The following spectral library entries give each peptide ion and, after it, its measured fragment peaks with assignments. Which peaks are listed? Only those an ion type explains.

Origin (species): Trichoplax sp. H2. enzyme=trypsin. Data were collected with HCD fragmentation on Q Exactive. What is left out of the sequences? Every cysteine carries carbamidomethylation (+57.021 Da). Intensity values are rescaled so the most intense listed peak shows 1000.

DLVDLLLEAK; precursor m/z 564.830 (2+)
(84.045,72) (immonium E-H2O)
(84.081,230) (immonium K-NH3)
(86.097,737) (immonium L/I)
(102.055,74) (immonium E)
(129.102,199) (y_1-H2O)
(130.086,51) (y_1-NH3)
(147.112,162) (y_1)
(201.123,1000) (a_2)
(218.149,84) (y_2)
(229.118,473) (b_2)
(329.180,54) (y_3-H2O)
(347.191,47) (y_3)
(460.273,53) (y_4)
(573.357,81) (y_5)
(686.441,58) (y_6)
(801.465,251) (y_7)
(900.532,153) (y_8)
P(correct): 99%

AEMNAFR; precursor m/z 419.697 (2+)
(84.045,131) (immonium E-H2O)
(102.055,246) (immonium E)
(104.053,192) (immonium M)
(120.081,1000) (immonium F)
(173.092,409) (a_2)
(175.119,511) (y_1)
(201.087,266) (b_2)
(393.223,46) (y_3)
(507.267,118) (y_4)
P(correct): 95%

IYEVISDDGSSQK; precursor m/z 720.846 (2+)
(129.102,274) (y_1-H2O)
(136.075,632) (immonium Y)
(147.113,114) (y_1)
(201.122,60) (int IS)
(229.118,83) (int EV)
(249.160,1000) (a_2)
(265.117,57) (int YE-CO)
(277.155,713) (b_2)
(293.114,176) (int YE)
(362.204,100) (y_3)
(392.181,254) (int YEV)
(406.196,559) (b_3)
(477.269,74) (a_4)
(505.267,104) (b_4)
(506.258,264) (y_5)
(621.279,113) (y_6)
(736.309,95) (y_7)
(823.341,509) (y_8)
(936.425,584) (y_9)
(1035.484,303) (y_10)
(1164.543,422) (y_11)
P(correct): 99%

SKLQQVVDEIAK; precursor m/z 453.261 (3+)
(101.071,137) (immonium Q)
(102.055,68) (immonium E)
(129.102,1000) (y_1-H2O)
(130.086,259) (y_1-NH3)
(147.113,258) (y_1)
(216.132,75) (b_2)
(218.150,279) (y_2)
(331.233,68) (y_3)
(344.146,131) (int VDE)
(358.160,119) (int DEI)
(440.251,69) (b_4-NH3)
(457.276,96) (b_4)
(460.275,79) (y_4)
(568.304,77) (b_5-NH3)
(575.303,428) (y_5)
(585.341,101) (b_5)
(674.373,340) (y_6)
(684.411,67) (b_6)
P(correct): 99%